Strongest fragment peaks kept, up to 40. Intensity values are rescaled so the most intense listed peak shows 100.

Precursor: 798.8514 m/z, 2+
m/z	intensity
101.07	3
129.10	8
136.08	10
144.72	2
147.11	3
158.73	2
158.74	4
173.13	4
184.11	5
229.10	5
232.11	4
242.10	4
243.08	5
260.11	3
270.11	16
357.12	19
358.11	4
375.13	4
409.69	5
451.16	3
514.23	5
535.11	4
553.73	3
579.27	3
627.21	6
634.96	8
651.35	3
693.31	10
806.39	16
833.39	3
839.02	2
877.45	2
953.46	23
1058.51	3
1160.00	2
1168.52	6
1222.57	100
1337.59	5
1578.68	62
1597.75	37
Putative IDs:
1) QMDPGDFINSSETR	highly likely
Modified residues: none | Elemental formula: C65H101N19O26S | Calculated mass: 1595.6886 Da | Intensity explained: 54% | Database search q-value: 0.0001 | From protein: CLIP-associating protein 2 (CLASP2, O75122) | Protein's organism: Homo sapiens | Precursor neutral mass: 1595.688 Da | Residues whose order the peaks leave open: Q1-M2, P4-D6, S10-R14
Peaks accounted for: 579.27 y5, 693.31 y6, 806.39 y7, 953.46 y8, 1222.57 y11, 1337.59 y12, 260.11 b2, 375.13 b3, 242.10 b2-H2O, 243.08 b2-NH3, 357.12 b3-H2O, 358.11 b3-NH3, 627.21 b6-NH3, 101.07 a1, 232.11 a2, 270.11 DPG internal

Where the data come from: The origin of the sample is Homo sapiens. Experimental condition: strain: HCT116; material: cells; treatment: DSP crosslinking; extract: immunoprecipitation, on-bead tryptic digest. enzyme=trypsin. The mass spectrometer used for acquisition was Q Exactive Plus. Fragment m/z values are singly charged equivalents where a charge could be assigned, and as recorded otherwise.